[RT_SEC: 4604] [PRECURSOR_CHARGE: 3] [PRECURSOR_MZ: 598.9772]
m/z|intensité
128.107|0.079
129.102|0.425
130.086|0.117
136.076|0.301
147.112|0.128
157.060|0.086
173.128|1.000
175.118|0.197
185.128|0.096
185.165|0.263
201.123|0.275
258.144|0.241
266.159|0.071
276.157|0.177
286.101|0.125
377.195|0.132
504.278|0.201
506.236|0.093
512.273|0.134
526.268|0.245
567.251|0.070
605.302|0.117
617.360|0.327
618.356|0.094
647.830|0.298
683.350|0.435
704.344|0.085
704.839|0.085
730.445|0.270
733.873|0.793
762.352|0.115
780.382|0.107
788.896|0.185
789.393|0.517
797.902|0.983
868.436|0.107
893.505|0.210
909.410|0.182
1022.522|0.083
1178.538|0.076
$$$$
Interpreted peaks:
y1: 175.118
y3: 377.195
y4: 506.236
y5: 605.302
y8++: 512.273
y11++: 647.830
y12++: 683.350
y13++: 733.873
y14++: 797.902
b2: 201.123
y14-H2O++: 788.896
y14-NH3++: 789.393
a2: 173.128
imm(Y): 136.076
Best candidate: SIQTAVGDRYVVEAMR
Reliability: confident, 99%
Mods: none | Chemical formula: C76H127N23O25S | Matched intensity: 57% | Backbone bonds with an ion: 9 of 15 | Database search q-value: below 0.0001 | Species: Bacillus atrophaeus | Precursor neutral mass: 1793.910 Da | Residues the ladder does not order: S1-I2, V6-D8, R9-V11, A14-M15

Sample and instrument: This one is from Bacillus atrophaeus ATCC 9372. Experimental condition: strain: ATCC 9372; material: spores; extract: SDS-PAGE single band, trypsin digest. Protease used: trypsin. MS/MS acquired on Q Exactive HF.